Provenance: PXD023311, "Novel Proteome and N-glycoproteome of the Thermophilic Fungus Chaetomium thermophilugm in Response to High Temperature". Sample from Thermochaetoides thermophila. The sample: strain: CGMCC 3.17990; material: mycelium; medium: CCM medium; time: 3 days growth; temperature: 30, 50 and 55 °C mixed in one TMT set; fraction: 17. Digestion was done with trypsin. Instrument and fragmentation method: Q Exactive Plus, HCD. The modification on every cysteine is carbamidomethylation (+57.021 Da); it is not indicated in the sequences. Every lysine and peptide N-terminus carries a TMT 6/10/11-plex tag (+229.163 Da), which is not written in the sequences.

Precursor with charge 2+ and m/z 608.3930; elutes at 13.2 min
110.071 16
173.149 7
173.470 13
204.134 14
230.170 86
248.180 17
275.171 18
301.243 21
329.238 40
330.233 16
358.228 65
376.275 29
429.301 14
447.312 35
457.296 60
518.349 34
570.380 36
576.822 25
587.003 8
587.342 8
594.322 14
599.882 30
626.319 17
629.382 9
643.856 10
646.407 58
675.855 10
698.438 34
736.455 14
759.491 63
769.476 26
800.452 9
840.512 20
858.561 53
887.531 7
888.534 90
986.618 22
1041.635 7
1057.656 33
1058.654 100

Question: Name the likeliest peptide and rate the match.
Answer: QVIQAAK (almost certain, 99%)

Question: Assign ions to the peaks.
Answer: whole tag at 230.170, a1 at 330.233, b1 at 358.228, y1 at 376.275, a2 at 429.301, y2 at 447.312, b2 at 457.296, y3 at 518.349, b3 at 570.380, p-NH3^2 at 599.882, y4-NH3 at 629.382, y4 at 646.407, b4 at 698.438, y5 at 759.491, b5 at 769.476, b6 at 840.512, y6 at 858.561

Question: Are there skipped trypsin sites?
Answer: No site was missed.

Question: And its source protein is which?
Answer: hydroxymethylglutaryl-CoA lyase (CTHT_0015700, G0S221, Chaetomium thermophilum), residues 208 to 214.

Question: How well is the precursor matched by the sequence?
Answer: The mass error is -3.1 ppm, as the calculated m/z is 608.3949.